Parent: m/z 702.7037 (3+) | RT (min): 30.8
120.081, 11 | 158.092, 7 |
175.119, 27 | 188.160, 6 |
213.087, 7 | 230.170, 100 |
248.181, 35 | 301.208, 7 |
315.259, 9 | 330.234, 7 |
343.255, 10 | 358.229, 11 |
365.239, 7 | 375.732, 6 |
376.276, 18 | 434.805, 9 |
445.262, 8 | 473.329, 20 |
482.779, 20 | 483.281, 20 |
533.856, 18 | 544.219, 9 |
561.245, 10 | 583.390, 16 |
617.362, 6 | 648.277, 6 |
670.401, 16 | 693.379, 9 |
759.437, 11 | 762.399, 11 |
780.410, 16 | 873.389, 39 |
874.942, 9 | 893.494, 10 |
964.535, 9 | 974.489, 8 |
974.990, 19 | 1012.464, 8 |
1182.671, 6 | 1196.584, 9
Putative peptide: [+229.1629]-QSFTSLALRPQSPC[+57.0215]ER (prob. 99%)
Molecular formula: C87[13C]4H149N26[15N]O28S
Calculated mass: 2105.0891 Da
Precursor mass error: +0.1 ppm
Explained intensity: 54%
Bonds covered: 10 of 15
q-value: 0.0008
Marked peaks: 175.119 y1; 561.245 y4; 648.277 y5; 873.389 y7; 874.942 y15²⁺; 358.229 b1; 445.262 b2; 693.379 b4; 780.410 b5; 893.494 b6; 964.535 b7; 617.362 b9²⁺; 158.092 y1-NH3; 544.219 y4-NH3; 1012.464 y8-NH3; 1196.584 y10-NH3; 762.399 b5-H2O; 330.234 a1; 120.081 Imm-F; 230.170 whole tag

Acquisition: The analysed material came from Rattus norvegicus. Recorded for this sample: material: whole brain. Proteins were digested with trypsin. Run on Orbitrap Fusion, fragmented with HCD.